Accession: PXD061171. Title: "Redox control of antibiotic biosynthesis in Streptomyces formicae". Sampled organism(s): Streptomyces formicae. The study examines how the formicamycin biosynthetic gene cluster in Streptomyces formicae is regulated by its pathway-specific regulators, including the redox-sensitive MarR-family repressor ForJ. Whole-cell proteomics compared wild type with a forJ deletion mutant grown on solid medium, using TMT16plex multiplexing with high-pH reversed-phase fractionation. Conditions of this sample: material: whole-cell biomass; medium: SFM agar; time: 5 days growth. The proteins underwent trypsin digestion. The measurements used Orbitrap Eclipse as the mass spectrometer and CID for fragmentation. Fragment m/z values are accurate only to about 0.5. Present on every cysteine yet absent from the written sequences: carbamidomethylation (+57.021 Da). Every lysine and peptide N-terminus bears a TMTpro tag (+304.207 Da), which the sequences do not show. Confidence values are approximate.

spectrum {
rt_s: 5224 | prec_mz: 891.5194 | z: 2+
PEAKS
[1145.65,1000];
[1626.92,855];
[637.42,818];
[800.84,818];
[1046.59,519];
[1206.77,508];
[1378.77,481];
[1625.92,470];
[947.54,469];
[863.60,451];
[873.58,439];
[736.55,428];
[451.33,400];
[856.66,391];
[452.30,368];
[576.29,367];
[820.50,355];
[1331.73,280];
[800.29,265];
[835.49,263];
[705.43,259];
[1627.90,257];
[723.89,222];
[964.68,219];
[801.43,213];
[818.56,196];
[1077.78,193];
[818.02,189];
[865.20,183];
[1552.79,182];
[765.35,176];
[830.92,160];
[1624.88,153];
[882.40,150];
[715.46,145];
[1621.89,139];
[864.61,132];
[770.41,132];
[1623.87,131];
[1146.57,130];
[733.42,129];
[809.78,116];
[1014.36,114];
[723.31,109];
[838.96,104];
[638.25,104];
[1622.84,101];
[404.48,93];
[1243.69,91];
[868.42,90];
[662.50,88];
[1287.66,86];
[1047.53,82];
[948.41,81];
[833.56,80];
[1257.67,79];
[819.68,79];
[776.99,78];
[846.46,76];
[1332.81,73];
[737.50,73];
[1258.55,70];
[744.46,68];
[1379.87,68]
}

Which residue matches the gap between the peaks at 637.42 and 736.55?
Observed 99.13, residue mass 99.07, matched to valine (V).

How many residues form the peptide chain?
It contains 10 residues.

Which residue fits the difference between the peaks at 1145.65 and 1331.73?
Measured gap 186.08 versus residue mass 186.08: a match to tryptophan (W).

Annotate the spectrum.
- y(1)+, 451.33
- y(2)+, 637.42
- y(3)+, 736.55
- y(4)+, 835.49
- y(5)+, 964.68
- y(6)+, 1077.78
- y(7)+, 1206.77
- y(9)+, 1378.77
- b(1)+, 404.48
- b(3)+, 576.29
- b(4)+, 705.43
- b(6)+, 947.54
- b(7)+, 1046.59
- b(8)+, 1145.65
- b(9)+, 1331.73
- b(5)+ or y(4)-NH3+, 818.56
- precursor-H2O++, 882.40
- y(2)+ iso1, 638.25
- y(3)+ iso1, 737.50
- b(6)+ iso1, 948.41
- b(7)+ iso1, 1047.53
- b(8)+ iso1, 1146.57
- b(9)+ iso1, 1332.81
- y(9)+ iso1, 1379.87

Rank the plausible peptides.
VGDEIEVVWK [confident]

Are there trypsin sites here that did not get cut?
Missed sites: 0.

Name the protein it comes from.
Uncharacterized protein (J4032_32360, A0ABY3WXM0), residues 60 to 69; it is shared, with other genes numbering 1.

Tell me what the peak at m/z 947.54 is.
m/z: 947.54 | Ion: b(6)+ | Description: the first 6 residues (VGDEIE), charge 1+